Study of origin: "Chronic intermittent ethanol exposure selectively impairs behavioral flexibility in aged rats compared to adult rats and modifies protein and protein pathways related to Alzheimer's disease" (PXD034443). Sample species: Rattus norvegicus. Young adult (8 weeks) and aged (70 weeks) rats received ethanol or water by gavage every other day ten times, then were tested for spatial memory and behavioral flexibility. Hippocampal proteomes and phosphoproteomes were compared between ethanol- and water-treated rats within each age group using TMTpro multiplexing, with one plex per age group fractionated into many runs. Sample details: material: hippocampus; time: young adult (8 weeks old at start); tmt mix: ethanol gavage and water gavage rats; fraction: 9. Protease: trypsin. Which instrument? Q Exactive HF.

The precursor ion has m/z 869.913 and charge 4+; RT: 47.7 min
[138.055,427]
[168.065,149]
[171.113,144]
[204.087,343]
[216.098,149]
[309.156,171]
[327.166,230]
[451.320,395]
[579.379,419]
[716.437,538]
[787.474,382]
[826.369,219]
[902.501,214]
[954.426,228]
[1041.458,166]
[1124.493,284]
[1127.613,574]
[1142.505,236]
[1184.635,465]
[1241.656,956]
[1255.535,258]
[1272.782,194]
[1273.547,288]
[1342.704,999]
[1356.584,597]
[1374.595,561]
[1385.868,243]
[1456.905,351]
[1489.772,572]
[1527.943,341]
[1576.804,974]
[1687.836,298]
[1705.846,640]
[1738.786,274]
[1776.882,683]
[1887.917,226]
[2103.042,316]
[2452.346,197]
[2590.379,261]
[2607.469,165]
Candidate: TNSDSALHQSTMTPTQAESFTGGPQDAHQK(+304.21) (prob. 99%)
Modified residues: a TMTpro tag on K30 | Theoretical neutral mass: 3475.6235 Da | Observed mass: 3475.623 Da
Fragment matches: 1342.704 is y10 | 1576.804 is y12 | 1241.656 is y9 | 1776.882 is y14 | 1705.846 is y13 | 1356.584 is b13-H2O | 1127.613 is y7 | 1489.772 is y11 | 1374.595 is b13 | 716.437 is y3 | 1184.635 is y8 | 579.379 is y2 | 451.320 is y1 | 787.474 is y4 | 2103.042 is y17 | 1687.836 is y13-H2O | 1273.547 is b12 | 1124.493 is b11-H2O | 1255.535 is b12-H2O | 1142.505 is b11 | 327.166 is internal PTQ | 954.426 is b9 | 1887.917 is y15-NH3 | 826.369 is b8 | 902.501 is y5 | 309.156 is internal PTQ-H2O | 1041.458 is b10 | 216.098 is b2